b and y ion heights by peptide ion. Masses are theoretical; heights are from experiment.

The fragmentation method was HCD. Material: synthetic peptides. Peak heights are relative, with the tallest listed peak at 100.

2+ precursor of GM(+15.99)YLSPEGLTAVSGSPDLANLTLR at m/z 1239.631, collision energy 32
mz=175.119 height=11 annotation=y1
mz=205.064 height=44 annotation=b2
mz=288.203 height=6 annotation=y2
mz=368.127 height=55 annotation=b3
mz=389.251 height=12 annotation=y3
mz=481.212 height=9 annotation=b4
mz=502.335 height=7 annotation=y4
mz=568.244 height=14 annotation=b5
mz=616.378 height=12 annotation=y5
mz=665.296 height=1 annotation=b6
mz=687.415 height=12 annotation=y6
mz=794.339 height=3 annotation=b7
mz=800.499 height=38 annotation=y7
mz=851.360 height=3 annotation=b8
mz=915.526 height=3 annotation=y8
mz=956.013 height=14 annotation=y19(2+)
mz=964.444 height=5 annotation=b9
mz=999.529 height=2 annotation=y20(2+)
mz=1012.579 height=47 annotation=y9
mz=1065.492 height=2 annotation=b10
mz=1099.611 height=13 annotation=y10
mz=1136.529 height=2 annotation=b11
mz=1156.632 height=37 annotation=y11
mz=1235.598 height=3 annotation=b12
mz=1243.664 height=100 annotation=y12
mz=1342.733 height=39 annotation=y13
mz=1413.770 height=32 annotation=y14
mz=1514.817 height=42 annotation=y15
mz=1627.901 height=7 annotation=y16
mz=1684.923 height=15 annotation=y17
mz=1813.965 height=3 annotation=y18
mz=1911.018 height=30 annotation=y19
mz=1998.050 height=10 annotation=y20

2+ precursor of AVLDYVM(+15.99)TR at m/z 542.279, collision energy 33
mz=171.113 height=86 annotation=b2
mz=175.119 height=8 annotation=y1
mz=276.167 height=8 annotation=y2
mz=284.197 height=7 annotation=b3
mz=343.171 height=9 annotation=y5(2+)
mz=399.224 height=7 annotation=b4
mz=423.202 height=28 annotation=y3
mz=457.226 height=3 annotation=y7(2+)
mz=522.270 height=41 annotation=y4
mz=562.287 height=1 annotation=b5
mz=685.334 height=80 annotation=y5
mz=800.361 height=100 annotation=y6
mz=913.445 height=77 annotation=y7

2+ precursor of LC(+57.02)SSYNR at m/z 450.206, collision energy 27
mz=175.119 height=2 annotation=y1
mz=274.122 height=20 annotation=b2
mz=289.162 height=3 annotation=y2
mz=361.154 height=1 annotation=b3
mz=393.664 height=20 annotation=y6(2+)
mz=452.225 height=5 annotation=y3
mz=539.257 height=13 annotation=y4
mz=626.289 height=100 annotation=y5
mz=786.320 height=33 annotation=y6

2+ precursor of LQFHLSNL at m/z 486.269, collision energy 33
mz=132.102 height=73 annotation=y1
mz=242.150 height=82 annotation=b2
mz=246.145 height=25 annotation=y2
mz=333.177 height=7 annotation=y3
mz=389.218 height=16 annotation=b3
mz=420.722 height=9 annotation=b7(2+)
mz=446.261 height=11 annotation=y4
mz=526.277 height=100 annotation=b4
mz=583.320 height=32 annotation=y5
mz=639.361 height=80 annotation=b5
mz=726.393 height=55 annotation=b6
mz=730.388 height=73 annotation=y6
mz=840.436 height=77 annotation=b7
mz=858.447 height=27 annotation=y7

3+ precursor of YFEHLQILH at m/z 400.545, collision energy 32
mz=156.077 height=100 annotation=y1
mz=269.161 height=21 annotation=y2
mz=380.727 height=26 annotation=y6(2+)
mz=382.245 height=8 annotation=y3
mz=445.248 height=5 annotation=y7(2+)
mz=510.303 height=8 annotation=y4
mz=518.782 height=14 annotation=y8(2+)
mz=623.388 height=17 annotation=y5
mz=760.446 height=6 annotation=y6
mz=818.383 height=1 annotation=b6
mz=889.489 height=1 annotation=y7

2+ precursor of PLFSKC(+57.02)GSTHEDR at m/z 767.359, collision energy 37
mz=175.119 height=41 annotation=y1
mz=211.144 height=85 annotation=b2
mz=290.146 height=19 annotation=y2
mz=358.213 height=21 annotation=b3
mz=419.188 height=5 annotation=y3
mz=445.245 height=5 annotation=b4
mz=481.193 height=6 annotation=y8(2+)
mz=545.241 height=14 annotation=y9(2+)
mz=556.247 height=9 annotation=y4
mz=588.757 height=15 annotation=y10(2+)
mz=657.295 height=6 annotation=y5
mz=662.291 height=13 annotation=y11(2+)
mz=718.833 height=5 annotation=y12(2+)
mz=801.349 height=54 annotation=y7
mz=961.379 height=100 annotation=y8
mz=1089.474 height=35 annotation=y9
mz=1176.506 height=57 annotation=y10
mz=1323.575 height=31 annotation=y11

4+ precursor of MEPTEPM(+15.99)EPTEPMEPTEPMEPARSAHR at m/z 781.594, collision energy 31
mz=175.119 height=10 annotation=y1
mz=261.090 height=13 annotation=b2
mz=358.143 height=17 annotation=b3
mz=397.723 height=5 annotation=y7(2+)
mz=459.191 height=2 annotation=b4
mz=493.577 height=10 annotation=y13(3+)
mz=576.291 height=34 annotation=y10(2+)
mz=588.233 height=12 annotation=b5
mz=612.622 height=9 annotation=y16(3+)
mz=640.812 height=6 annotation=y11(2+)
mz=685.286 height=17 annotation=b6
mz=691.336 height=10 annotation=y12(2+)
mz=721.670 height=5 annotation=y19(3+)
mz=739.862 height=100 annotation=y13(2+)
mz=794.438 height=2 annotation=y7
mz=804.383 height=24 annotation=y14(2+)
mz=846.047 height=7 annotation=y22(3+)
mz=869.904 height=6 annotation=y15(2+)
mz=918.430 height=24 annotation=y16(2+)
mz=961.364 height=3 annotation=b8
mz=982.951 height=2 annotation=y17(2+)
mz=1033.475 height=2 annotation=y18(2+)
mz=1082.001 height=6 annotation=y19(2+)
mz=1151.574 height=2 annotation=y10
mz=1288.507 height=3 annotation=b11